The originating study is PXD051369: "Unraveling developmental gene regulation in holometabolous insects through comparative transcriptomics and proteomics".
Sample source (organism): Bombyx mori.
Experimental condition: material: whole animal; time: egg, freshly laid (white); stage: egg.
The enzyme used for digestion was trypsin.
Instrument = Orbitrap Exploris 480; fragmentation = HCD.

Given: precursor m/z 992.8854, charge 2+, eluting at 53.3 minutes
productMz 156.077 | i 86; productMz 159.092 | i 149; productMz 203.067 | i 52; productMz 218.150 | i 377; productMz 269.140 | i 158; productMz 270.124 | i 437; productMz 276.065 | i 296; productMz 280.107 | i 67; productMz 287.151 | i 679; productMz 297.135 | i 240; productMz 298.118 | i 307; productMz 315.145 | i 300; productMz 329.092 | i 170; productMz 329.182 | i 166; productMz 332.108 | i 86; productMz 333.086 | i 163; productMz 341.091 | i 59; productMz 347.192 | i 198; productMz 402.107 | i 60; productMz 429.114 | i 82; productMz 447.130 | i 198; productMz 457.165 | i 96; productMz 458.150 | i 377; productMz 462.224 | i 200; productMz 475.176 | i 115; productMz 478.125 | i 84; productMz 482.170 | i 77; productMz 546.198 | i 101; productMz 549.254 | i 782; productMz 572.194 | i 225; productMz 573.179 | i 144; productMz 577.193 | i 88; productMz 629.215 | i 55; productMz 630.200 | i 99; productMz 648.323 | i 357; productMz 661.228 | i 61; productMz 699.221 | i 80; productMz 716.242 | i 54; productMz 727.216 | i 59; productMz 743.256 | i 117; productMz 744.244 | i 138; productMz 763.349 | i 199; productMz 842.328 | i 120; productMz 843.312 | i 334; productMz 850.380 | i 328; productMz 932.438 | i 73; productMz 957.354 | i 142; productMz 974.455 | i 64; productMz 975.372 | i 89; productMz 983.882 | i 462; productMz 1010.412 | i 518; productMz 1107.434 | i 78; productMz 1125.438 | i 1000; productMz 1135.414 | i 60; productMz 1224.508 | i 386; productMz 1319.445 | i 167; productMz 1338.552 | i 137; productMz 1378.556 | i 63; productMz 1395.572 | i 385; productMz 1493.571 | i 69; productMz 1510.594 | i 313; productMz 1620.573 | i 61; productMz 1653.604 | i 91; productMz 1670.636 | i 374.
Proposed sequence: QWC(cam)DGNVDC(cam)SDVSDEAK (prob. 99%)
PTMs: carbamidomethylation on C3 and carbamidomethylation on C9 | Formula: C78H117N23O34S2 | Explained intensity: 86% | Backbone bonds with an ion: 14 of 16 | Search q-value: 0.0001 | Neutral mass: 1983.756 Da | Residues whose order the peaks leave open: Q1-W2, A16-K17
Matched peaks:
productMz 156.077 | i 86 | ion ?; productMz 159.092 | i 149 | ion imm(W); productMz 203.067 | i 52 | ion int(SD); productMz 218.150 | i 377 | ion y2; productMz 269.140 | i 158 | ion ?; productMz 270.124 | i 437 | ion ?; productMz 276.065 | i 296 | ion int(C(cam)D); productMz 280.107 | i 67 | ion ?; productMz 287.151 | i 679 | ion a2; productMz 297.135 | i 240 | ion b2-H2O; productMz 298.118 | i 307 | ion b2-NH3; productMz 315.145 | i 300 | ion b2; productMz 329.092 | i 170 | ion ?; productMz 329.182 | i 166 | ion y3-H2O; productMz 332.108 | i 86 | ion int(SDE); productMz 333.086 | i 163 | ion int(C(cam)DG); productMz 341.091 | i 59 | ion ?; productMz 347.192 | i 198 | ion y3; productMz 402.107 | i 60 | ion ?; productMz 429.114 | i 82 | ion ?; productMz 447.130 | i 198 | ion int(C(cam)DGN); productMz 457.165 | i 96 | ion b3-H2O; productMz 458.150 | i 377 | ion b3-NH3; productMz 462.224 | i 200 | ion y4; productMz 475.176 | i 115 | ion b3; productMz 478.125 | i 84 | ion int(DC(cam)SD); productMz 482.170 | i 77 | ion ?; productMz 546.198 | i 101 | ion ?; productMz 549.254 | i 782 | ion y5; productMz 572.194 | i 225 | ion b4-H2O; productMz 573.179 | i 144 | ion b4-NH3; productMz 577.193 | i 88 | ion ?; productMz 629.215 | i 55 | ion b5-H2O; productMz 630.200 | i 99 | ion b5-NH3; productMz 648.323 | i 357 | ion y6; productMz 661.228 | i 61 | ion ?; productMz 699.221 | i 80 | ion ?; productMz 716.242 | i 54 | ion ?; productMz 727.216 | i 59 | ion ?; productMz 743.256 | i 117 | ion b6-H2O; productMz 744.244 | i 138 | ion b6-NH3; productMz 763.349 | i 199 | ion y7; productMz 842.328 | i 120 | ion b7-H2O; productMz 843.312 | i 334 | ion b7-NH3; productMz 850.380 | i 328 | ion y8; productMz 932.438 | i 73 | ion ?; productMz 957.354 | i 142 | ion b8-H2O; productMz 974.455 | i 64 | ion ?; productMz 975.372 | i 89 | ion b8; productMz 983.882 | i 462 | ion p-H2O²⁺; productMz 1010.412 | i 518 | ion y9; productMz 1107.434 | i 78 | ion y10-H2O; productMz 1125.438 | i 1000 | ion y10; productMz 1135.414 | i 60 | ion ?; productMz 1224.508 | i 386 | ion y11; productMz 1319.445 | i 167 | ion b11-H2O; productMz 1338.552 | i 137 | ion y12; productMz 1378.556 | i 63 | ion y13-NH3; productMz 1395.572 | i 385 | ion y13; productMz 1493.571 | i 69 | ion y14-NH3; productMz 1510.594 | i 313 | ion y14; productMz 1620.573 | i 61 | ion b14-H2O; productMz 1653.604 | i 91 | ion y15-NH3; productMz 1670.636 | i 374 | ion y15.